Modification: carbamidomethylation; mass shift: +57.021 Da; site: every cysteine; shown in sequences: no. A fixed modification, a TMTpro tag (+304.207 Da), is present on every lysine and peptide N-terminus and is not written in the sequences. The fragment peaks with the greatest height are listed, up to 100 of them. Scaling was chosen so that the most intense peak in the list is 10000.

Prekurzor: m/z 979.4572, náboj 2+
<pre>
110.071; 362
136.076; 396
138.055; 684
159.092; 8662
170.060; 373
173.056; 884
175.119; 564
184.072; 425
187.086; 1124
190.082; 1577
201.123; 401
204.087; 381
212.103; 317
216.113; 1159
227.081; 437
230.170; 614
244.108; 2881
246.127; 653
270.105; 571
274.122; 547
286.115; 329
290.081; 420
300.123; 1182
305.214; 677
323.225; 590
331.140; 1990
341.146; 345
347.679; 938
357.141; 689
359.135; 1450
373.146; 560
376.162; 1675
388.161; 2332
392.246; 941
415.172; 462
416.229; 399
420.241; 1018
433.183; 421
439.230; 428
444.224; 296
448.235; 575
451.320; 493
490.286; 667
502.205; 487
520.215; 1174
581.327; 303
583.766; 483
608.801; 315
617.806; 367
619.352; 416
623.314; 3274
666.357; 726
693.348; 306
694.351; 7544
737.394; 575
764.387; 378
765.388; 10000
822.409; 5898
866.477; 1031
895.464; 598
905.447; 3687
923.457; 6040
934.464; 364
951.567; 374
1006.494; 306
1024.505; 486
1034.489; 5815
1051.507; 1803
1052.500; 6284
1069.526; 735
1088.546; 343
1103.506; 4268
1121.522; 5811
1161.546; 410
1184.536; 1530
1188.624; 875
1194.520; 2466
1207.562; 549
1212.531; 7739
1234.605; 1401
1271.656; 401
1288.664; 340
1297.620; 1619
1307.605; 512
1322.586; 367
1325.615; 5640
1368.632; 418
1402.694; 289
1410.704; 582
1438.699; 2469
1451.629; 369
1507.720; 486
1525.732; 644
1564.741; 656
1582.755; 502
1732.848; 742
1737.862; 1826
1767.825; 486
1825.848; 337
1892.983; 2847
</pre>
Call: SCAAAGTECLISGWGN, 99%
Mods: only the fixed ones | Formula: C75[13C]7H129N21[15N]2O28S2 | Error: +0.2 ppm | Share of listed intensity explained: 71% | Bond coverage: 14 of 15 | Neutral mass: 1956.900 Da | Termini: one end was not made by the enzyme | Order not fixed by the main ion series: C2-A3
Interpreted peaks: 190.082 -> y2 +GN, 376.162 -> y3 +W, 433.183 -> y4 +G, 520.215 -> y5 +S, 392.246 -> b1 +S, 623.314 -> b3 +CA, 694.351 -> b4 +A, 765.388 -> b5 +A, 822.409 -> b6 +G, 923.457 -> b7 +T, 1052.500 -> b8 +E, 1212.531 -> b9 +C, 1325.615 -> b10 +L, 1438.699 -> b11 +I, 1525.732 -> b12 +S, 1582.755 -> b13 +G, 1825.848 -> b15 +WG, 173.056 -> y2-17, 359.135 -> y3-17, 415.172 -> y4-18, 502.205 -> y5-18, 905.447 -> b7-18, 1034.489 -> b8-18, 1194.520 -> b9-18, 1307.605 -> b10-18, 1507.720 -> b12-18, 1564.741 -> b13-18, 666.357 -> a4, 737.394 -> a5, 895.464 -> a7, 1024.505 -> a8, 1184.536 -> a9, 1297.620 -> a10, 1410.704 -> a11, 201.123 -> IS internal, 216.113 -> GW-28 internal, 244.108 -> GW internal, 246.127 -> CL-28 internal, 274.122 -> CL internal, 290.081 -> EC internal, 331.140 -> SGW internal, 388.161 -> SGWG internal, 444.224 -> ISGW internal, 159.092 -> imm. W, 305.214 -> intact tag

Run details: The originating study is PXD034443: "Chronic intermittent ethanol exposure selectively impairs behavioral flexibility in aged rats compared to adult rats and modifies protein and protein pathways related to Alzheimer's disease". organism=Rattus norvegicus. Experimental condition: material: hippocampus; time: young adult (8 weeks old at start); tmt mix: ethanol gavage and water gavage rats; fraction: 22. Proteins were digested with trypsin. Acquisition was done on Q Exactive HF.